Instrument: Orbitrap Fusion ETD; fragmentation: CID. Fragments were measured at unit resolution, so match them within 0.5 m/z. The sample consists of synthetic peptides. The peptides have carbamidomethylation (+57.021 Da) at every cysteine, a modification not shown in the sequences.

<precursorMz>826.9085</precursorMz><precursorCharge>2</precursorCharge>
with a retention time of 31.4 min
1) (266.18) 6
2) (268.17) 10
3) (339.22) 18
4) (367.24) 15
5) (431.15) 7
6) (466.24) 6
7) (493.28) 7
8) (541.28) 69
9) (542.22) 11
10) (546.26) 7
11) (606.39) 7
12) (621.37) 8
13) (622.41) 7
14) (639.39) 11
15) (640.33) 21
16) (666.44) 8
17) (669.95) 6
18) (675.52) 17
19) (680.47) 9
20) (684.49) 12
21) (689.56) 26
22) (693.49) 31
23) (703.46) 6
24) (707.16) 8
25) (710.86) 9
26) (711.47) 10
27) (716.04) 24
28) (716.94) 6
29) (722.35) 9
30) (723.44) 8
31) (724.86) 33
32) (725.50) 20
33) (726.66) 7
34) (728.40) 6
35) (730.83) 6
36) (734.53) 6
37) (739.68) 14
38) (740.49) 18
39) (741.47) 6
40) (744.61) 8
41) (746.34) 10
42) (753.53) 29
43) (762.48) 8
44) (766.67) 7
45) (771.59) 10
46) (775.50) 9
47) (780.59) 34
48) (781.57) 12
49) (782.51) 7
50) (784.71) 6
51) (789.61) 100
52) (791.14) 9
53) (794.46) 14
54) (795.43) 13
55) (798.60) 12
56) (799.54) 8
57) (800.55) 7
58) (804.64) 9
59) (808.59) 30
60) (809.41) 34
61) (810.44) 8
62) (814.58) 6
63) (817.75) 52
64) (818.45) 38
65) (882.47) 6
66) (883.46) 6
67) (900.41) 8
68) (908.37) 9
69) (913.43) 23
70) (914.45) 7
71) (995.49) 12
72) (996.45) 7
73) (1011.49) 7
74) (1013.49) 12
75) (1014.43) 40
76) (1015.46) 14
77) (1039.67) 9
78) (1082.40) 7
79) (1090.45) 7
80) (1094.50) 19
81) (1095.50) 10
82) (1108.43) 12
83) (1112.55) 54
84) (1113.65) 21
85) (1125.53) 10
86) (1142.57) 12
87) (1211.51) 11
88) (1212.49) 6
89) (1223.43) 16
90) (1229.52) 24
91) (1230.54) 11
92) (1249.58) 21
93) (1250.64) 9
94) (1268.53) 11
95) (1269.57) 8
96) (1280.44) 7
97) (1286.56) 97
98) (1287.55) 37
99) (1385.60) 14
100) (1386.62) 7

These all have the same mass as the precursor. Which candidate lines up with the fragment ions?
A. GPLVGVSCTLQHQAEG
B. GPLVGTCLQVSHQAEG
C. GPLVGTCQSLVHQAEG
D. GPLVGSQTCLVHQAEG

Option: D; peptide: GPLVGSQTCLVHQAEG. Matching the b and y ions to the spectrum gives 15 for A, 13 for B, 17 for C and 22 for D.

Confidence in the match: very high, 99%
Annotation: {"b3": 268.17, "a4": 339.22, "b4": 367.24, "b6-H2O": 493.28, "y5": 541.28, "y5 isotope": 542.22, "b7-H2O": 621.37, "b7": 639.39, "y6": 640.33, "y13^2+": 693.49, "b8-H2O": 722.35, "b14^2+": 724.86, "b8": 740.49, "b8 isotope": 741.47, "b15^2+ or y15-H2O^2+": 789.61, "y15^2+": 798.60, "p-H2O^2+": 817.75, "b9-H2O": 882.47, "b9-NH3": 883.46, "b9": 900.41, "y8": 913.43, "y8 isotope": 914.45, "b10-H2O": 995.49, "b10": 1013.49, "y9": 1014.43, "y9 isotope": 1015.46, "b11-H2O": 1094.50, "b11": 1112.55, "b11 isotope": 1113.65, "y10-NH3": 1125.53, "y10": 1142.57, "y11-H2O": 1211.51, "y11": 1229.52, "y11 isotope": 1230.54, "b12": 1249.58, "b12 isotope": 1250.64, "y12-H2O": 1268.53, "y12": 1286.56, "y12 isotope": 1287.55, "y13": 1385.60, "y13 isotope": 1386.62}